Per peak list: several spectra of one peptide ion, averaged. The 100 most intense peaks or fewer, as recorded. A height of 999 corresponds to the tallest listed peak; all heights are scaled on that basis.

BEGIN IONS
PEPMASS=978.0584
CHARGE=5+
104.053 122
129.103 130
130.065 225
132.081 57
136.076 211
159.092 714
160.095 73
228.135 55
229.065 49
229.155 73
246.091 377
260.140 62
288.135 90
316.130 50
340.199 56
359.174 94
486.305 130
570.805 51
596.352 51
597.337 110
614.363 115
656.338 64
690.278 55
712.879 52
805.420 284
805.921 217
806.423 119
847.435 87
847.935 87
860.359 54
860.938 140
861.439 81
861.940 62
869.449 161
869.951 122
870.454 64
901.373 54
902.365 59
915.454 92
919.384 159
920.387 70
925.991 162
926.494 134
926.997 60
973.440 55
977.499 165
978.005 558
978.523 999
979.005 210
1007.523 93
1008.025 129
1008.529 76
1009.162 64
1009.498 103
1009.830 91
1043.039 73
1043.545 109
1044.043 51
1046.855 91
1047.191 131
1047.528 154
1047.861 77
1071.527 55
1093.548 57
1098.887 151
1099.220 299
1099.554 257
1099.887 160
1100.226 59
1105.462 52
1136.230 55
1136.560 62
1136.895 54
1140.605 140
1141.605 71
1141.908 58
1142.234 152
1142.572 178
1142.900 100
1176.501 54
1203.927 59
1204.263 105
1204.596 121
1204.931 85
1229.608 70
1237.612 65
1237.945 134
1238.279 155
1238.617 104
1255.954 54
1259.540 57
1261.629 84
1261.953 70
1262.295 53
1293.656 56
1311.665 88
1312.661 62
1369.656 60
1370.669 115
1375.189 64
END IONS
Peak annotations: 847.435 y_14(2+), 104.053 immonium M, 136.076 immonium Y, 847.935 y_14(2+)+i
Proposed peptide: DKN[Deamidated]DN[Deamidated]C[Carbamidomethyl]IIVC[Carbamidomethyl]SIENFDAMGIHTGDSITVAPAQTLTDKEYQIMR [less likely]; else DKNDN[Deamidated]C[Carbamidomethyl]IIVC[Carbamidomethyl]SIEN[Deamidated]FDAMGIHTGDSITVAPAQTLTDKEYQIMR [less likely]; else DKN[Deamidated]DNC[Carbamidomethyl]IIVC[Carbamidomethyl]SIEN[Deamidated]FDAMGIHTGDSITVAPAQTLTDKEYQIMR [less likely]

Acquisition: Organism: Escherichia coli. Ion dissociation was performed by HCD.